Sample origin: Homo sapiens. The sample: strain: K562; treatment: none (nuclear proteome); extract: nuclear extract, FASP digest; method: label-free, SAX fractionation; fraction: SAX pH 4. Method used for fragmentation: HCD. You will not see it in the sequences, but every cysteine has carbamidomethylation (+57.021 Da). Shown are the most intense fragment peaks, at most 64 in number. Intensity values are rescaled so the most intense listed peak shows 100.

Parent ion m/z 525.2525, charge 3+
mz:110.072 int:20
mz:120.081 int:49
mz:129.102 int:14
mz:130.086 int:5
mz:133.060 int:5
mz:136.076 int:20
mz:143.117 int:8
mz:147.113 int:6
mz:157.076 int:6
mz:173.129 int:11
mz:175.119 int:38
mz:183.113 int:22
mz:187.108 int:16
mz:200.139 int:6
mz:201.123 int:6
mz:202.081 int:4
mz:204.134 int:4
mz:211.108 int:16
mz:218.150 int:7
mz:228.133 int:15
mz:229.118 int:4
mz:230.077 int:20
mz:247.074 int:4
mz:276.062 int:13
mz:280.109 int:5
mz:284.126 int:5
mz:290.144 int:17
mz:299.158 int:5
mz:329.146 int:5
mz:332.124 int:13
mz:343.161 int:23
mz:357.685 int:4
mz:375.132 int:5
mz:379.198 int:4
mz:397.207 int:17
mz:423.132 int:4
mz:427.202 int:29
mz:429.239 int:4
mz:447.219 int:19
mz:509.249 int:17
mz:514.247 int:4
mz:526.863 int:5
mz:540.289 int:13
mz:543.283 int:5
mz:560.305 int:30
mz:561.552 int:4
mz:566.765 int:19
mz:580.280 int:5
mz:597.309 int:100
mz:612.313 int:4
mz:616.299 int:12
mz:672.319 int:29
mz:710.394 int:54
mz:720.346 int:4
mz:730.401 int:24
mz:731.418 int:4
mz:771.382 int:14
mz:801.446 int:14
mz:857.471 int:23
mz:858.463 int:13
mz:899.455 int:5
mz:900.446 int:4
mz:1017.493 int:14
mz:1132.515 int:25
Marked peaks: 175.12: y1 +R, 290.14: y2 +D, 427.20: y3 +H, 540.29: y4 +L, 597.31: y5 +G, 299.16: y5++, 710.39: y6 +L, 857.47: y7 +F, 429.24: y7++, 1017.49: y8 +C, 509.25: y8++, 1132.52: y9 +D, 566.77: y9++, 616.30: y10++ +V, 228.13: b2 +LN, 343.16: b3 +D, 580.28: y5-NH3, 211.11: b2-NH3, 200.14: a2, 202.08: int(ND-CO), 230.08: int(ND), 276.06: int(DC), 329.15: int(NDV), 375.13: int(VDC), 423.13: int(DCF), 110.07: Imm-H, 120.08: Imm-F
Candidate peptides: {"LNDVDCFLGLHDR": "almost certain"}
Modified residues: only the fixed ones; Share of listed intensity explained: 60%; Cleavages seen: 11 of 12; Protein: Importin-7 (IPO7, O95373); Position in protein: 822-834; Organism: Homo sapiens; Residues whose order the peaks leave open: L1-N2
Apparently also in the isolation window: KEGLDEVAGIINDAK/3 at m/z 524.61, with 147.11: y1, 218.15: y2, 447.22: y4, 560.31: y5, 672.32: b6, 771.38: b7, 801.45: y8